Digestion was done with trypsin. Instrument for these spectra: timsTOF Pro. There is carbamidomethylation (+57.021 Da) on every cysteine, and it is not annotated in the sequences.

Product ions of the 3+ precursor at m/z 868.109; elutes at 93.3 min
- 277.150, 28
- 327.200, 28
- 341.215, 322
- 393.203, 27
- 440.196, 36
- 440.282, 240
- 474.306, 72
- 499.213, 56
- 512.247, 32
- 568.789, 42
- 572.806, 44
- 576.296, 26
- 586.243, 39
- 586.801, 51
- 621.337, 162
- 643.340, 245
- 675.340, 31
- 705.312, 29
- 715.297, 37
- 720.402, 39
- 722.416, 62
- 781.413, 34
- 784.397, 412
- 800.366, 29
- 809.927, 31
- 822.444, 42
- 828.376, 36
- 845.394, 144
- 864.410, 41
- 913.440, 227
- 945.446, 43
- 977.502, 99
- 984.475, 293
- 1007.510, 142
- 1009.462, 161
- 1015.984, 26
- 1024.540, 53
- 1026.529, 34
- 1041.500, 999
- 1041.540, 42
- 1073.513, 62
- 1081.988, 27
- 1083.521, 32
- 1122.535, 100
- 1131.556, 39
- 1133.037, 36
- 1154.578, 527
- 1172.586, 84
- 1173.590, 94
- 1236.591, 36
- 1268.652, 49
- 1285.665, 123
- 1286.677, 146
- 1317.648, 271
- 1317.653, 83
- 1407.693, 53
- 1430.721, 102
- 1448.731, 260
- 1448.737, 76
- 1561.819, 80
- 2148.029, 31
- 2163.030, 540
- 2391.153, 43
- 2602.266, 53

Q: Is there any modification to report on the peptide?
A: Yes, it is modified: oxidation on M19.

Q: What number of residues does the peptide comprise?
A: 23 residues long.

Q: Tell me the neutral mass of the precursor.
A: 2601.305 Da, found by subtracting 1.00728 from the m/z and multiplying the difference by 3.

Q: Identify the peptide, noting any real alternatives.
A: LVQVPANTDSFLYLGAEYM(+15.99)SIVR (prob. 0.99)

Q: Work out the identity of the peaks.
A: [(327.20, "int. VQV"), (341.22, "b3"), (440.28, "b4"), (474.31, "y4"), (499.21, "int. PANTD"), (512.25, "y9-H2O++"), (568.79, "y10-H2O++"), (586.24, "int. PANTDS"), (621.34, "y5"), (720.40, "y6-CH4SO"), (722.42, "b7"), (784.40, "y6"), (913.44, "y7"), (977.50, "y9-CH4SO"), (984.48, "y8"), (1007.51, "b10-H2O"), (1041.50, "y9"), (1073.51, "y19-NH3++"), (1122.54, "y20-H2O++"), (1131.56, "y20++"), (1154.58, "y10"), (1172.59, "b11"), (1173.59, "b11 isotope"), (1236.59, "y22-NH3++"), (1268.65, "b12-NH3"), (1285.67, "b12"), (1286.68, "b12 isotope"), (1317.65, "y11"), (1430.72, "y12"), (1448.74, "b13"), (1561.82, "b14"), (2163.03, "y19")]

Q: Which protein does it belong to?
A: Serotransferrin (tfa, A0A8D0AFZ3, Sander lucioperca), residues 307 to 329.